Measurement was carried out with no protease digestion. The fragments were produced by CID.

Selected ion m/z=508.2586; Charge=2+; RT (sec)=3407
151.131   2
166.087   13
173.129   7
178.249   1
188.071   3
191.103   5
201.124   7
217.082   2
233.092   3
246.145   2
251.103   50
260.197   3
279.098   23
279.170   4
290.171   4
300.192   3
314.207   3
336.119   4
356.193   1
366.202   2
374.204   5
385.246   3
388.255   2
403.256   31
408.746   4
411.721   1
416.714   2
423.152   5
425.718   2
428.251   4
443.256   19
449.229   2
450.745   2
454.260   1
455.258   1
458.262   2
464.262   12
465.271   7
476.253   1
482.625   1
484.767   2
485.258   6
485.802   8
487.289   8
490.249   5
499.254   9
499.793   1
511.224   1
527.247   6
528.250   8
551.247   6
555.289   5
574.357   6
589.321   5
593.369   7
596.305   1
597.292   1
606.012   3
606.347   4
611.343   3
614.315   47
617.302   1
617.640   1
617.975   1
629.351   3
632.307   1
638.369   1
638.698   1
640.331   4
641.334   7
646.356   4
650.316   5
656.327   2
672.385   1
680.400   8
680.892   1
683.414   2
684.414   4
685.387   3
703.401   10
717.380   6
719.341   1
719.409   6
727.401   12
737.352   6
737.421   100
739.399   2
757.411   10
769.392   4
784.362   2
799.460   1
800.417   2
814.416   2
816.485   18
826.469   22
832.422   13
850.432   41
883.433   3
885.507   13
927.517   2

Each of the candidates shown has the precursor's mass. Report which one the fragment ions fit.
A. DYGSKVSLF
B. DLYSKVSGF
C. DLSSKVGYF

Option A, DYGSKVSLF.

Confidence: 99%
Assigned peaks: 166.087 (y1+), 279.170 (y2+), 366.202 (y3+), 465.271 (y4+), 593.369 (y5+), 680.400 (y6+), 737.421 (y7+), 450.745 (y8++), 279.098 (b2+), 336.119 (b3+), 423.152 (b4+), 551.247 (b5+), 650.316 (b6+), 737.352 (b7+), 850.432 (b8+), 425.718 (b8++), 719.409 (y7-H2O+), 632.307 (b6-H2O+), 719.341 (b7-H2O+), 832.422 (b8-H2O+), 416.714 (b8-H2O++), 251.103 (a2+), 499.254 (p-H2O++)
Apparently also in the isolation window: SLVQGELVTA, 2+, precursor 508.78. Ions: 191.103 (y2+), 201.124 (b2+), 290.171 (y3+), 300.192 (b3+), 403.256 (y4+), 428.251 (b4+), 589.321 (y6+), 614.315 (b6+), 717.380 (y7+), 727.401 (b7+), 826.469 (b8+), 927.517 (b9+)